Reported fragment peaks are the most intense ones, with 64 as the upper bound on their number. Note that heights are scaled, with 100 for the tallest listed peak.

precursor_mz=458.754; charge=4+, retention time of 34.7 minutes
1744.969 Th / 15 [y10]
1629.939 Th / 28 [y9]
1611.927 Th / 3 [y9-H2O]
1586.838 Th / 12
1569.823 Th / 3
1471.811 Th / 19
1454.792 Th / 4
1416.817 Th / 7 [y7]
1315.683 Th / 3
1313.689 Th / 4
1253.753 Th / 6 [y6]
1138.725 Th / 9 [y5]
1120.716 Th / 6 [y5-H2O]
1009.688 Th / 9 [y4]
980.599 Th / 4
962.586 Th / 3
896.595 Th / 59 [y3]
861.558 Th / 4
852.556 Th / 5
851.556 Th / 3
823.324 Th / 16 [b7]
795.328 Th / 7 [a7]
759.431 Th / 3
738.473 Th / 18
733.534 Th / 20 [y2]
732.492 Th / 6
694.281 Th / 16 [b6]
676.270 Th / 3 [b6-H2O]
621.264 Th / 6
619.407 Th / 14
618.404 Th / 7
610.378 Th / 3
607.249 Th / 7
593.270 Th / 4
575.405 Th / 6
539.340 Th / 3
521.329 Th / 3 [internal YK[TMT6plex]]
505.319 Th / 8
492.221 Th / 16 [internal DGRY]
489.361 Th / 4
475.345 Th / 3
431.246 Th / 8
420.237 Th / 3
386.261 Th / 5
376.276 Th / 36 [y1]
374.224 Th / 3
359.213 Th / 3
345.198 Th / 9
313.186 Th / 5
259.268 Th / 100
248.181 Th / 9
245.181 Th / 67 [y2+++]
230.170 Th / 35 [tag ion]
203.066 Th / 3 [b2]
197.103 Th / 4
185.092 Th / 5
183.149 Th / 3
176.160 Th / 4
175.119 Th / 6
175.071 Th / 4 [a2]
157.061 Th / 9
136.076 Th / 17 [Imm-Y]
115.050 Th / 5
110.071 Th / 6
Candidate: SDGRYDEIYK[TMT6plex]K[TMT6plex] - 0.99
Modifications: a TMT 6/10/11-plex tag on K10 and a TMT 6/10/11-plex tag on K11 | Intensity explained: 53% | Backbone bonds with an ion: 9 of 10 | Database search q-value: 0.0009 | Source protein: ABC transporter glutamine-binding protein GlnH (glnH, O34563) | Position in protein: 255-265 | Protein's organism: Bacillus subtilis | Measured neutral mass: 1830.987 Da | Order not shown by the fragments: G3-R4

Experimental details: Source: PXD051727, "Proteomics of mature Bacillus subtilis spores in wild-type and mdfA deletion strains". Source organism: Bacillus subtilis PY79. Conditions of this sample: strain: PY79; material: mature spores; extract: high pH reversed-phase peptide fraction; fraction: 2. The digest was prepared with trypsin. Acquisition was done on Orbitrap Fusion.